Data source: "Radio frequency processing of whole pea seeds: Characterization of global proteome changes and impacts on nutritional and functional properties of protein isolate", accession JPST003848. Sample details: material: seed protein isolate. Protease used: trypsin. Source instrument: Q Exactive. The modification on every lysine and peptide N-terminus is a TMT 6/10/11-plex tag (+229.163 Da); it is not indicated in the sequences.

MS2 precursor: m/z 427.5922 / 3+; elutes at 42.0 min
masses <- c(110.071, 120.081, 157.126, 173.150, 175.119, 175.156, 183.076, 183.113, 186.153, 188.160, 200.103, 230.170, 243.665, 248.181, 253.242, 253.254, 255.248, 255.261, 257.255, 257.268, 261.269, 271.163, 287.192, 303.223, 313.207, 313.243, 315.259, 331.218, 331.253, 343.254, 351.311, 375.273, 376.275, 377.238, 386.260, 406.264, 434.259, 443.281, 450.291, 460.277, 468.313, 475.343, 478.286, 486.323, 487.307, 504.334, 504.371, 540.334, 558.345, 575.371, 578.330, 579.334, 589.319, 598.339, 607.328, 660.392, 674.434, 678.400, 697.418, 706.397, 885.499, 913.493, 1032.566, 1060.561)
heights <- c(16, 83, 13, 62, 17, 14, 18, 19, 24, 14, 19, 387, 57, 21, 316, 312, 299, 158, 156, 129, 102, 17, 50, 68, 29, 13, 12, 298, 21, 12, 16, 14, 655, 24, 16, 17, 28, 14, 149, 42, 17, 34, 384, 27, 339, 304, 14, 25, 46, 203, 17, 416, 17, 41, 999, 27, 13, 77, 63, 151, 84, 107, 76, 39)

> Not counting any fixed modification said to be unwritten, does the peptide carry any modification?
Nope.

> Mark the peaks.
376.275: y1 +K; 504.334: y2 +Q; 575.371: y3 +A; 674.434: y4 +V; 331.218: b1 +T; 478.286: b2 +F; 607.328: b3 +E; 706.397: b4 +V; 486.323: y2-18; 487.307: y2-17; 558.345: y3-17; 460.277: b2-18; 589.319: b3-18; 303.223: a1; 450.291: a2; 579.334: a3; 678.400: a4; 200.103: internal AQ; 120.081: imm(F); 230.170: intact tag

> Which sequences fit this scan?
TFEVAQK
Match confidence: very high, 99%

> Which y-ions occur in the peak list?
y1, y2, y3 and y4.